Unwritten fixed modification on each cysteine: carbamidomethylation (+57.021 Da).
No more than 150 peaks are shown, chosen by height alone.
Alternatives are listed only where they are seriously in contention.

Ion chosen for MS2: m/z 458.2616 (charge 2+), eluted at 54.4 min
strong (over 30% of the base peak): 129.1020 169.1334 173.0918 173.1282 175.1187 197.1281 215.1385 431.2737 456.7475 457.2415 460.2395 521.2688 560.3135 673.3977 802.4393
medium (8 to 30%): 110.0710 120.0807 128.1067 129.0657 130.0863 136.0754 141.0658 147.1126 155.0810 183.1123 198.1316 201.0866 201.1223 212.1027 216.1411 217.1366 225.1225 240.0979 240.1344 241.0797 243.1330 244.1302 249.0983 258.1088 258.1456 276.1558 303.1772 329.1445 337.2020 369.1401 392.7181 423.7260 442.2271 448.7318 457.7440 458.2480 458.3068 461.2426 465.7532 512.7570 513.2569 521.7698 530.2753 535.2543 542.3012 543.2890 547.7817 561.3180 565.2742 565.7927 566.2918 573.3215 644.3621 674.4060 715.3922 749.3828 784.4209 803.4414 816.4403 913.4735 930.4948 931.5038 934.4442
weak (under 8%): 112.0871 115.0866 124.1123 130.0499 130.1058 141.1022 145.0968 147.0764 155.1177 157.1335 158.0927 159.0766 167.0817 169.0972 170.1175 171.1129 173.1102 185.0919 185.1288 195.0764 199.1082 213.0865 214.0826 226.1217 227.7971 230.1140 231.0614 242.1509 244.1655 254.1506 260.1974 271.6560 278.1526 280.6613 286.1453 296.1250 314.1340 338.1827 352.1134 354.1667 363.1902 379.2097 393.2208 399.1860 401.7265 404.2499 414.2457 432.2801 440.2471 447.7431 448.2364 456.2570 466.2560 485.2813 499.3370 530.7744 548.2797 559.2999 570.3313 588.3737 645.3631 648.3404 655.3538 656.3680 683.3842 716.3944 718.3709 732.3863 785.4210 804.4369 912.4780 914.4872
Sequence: VTAALPSEK [confident, 99%]
Calculated monoisotopic mass: 914.5073 Da
Precursor mass error: +1.5 ppm
Share of listed intensity explained: 17%
Bond coverage: 8 of 8
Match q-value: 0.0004
Protein: Death-inducer obliterator 1 (Dido1, Q8C9B9)
Location: 1226-1234
Taxon: Mus musculus
Neutral mass: 914.509 Da
Matched peaks: 147.1126 = y1, 276.1558 = y2, 363.1902 = y3, 460.2395 = y4, 573.3215 = y5, 644.3621 = y6, 715.3922 = y7, 816.4403 = y8, 201.1223 = b2, 129.1020 = y1-H2O, 130.0863 = y1-NH3, 258.1456 = y2-H2O, 442.2271 = y4-H2O, 183.1123 = b2-H2O, 254.1506 = b3-H2O, 173.1282 = a2, 244.1655 = a3, 130.1058 = y1-H2O M+1, 461.2426 = y4 M+1, 645.3631 = y6 M+1, 716.3944 = y7 M+1
Probable second peptide in the scan: ELAEQELEKQR, charge 3, m/z 458.24; its peaks: 175.1187 = y1, 243.1330 = b2, 303.1772 = y2, 431.2737 = y3, 560.3135 = y4, 673.3977 = y5, 802.4393 = y6, 930.4948 = y7

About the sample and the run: Sampled organism(s): Mus musculus. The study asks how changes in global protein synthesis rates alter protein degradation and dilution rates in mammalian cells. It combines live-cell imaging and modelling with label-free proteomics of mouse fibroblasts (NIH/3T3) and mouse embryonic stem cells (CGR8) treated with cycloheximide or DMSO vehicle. The proteins were cleaved with trypsin. MS/MS on Orbitrap Exploris 480, fragmentation by HCD.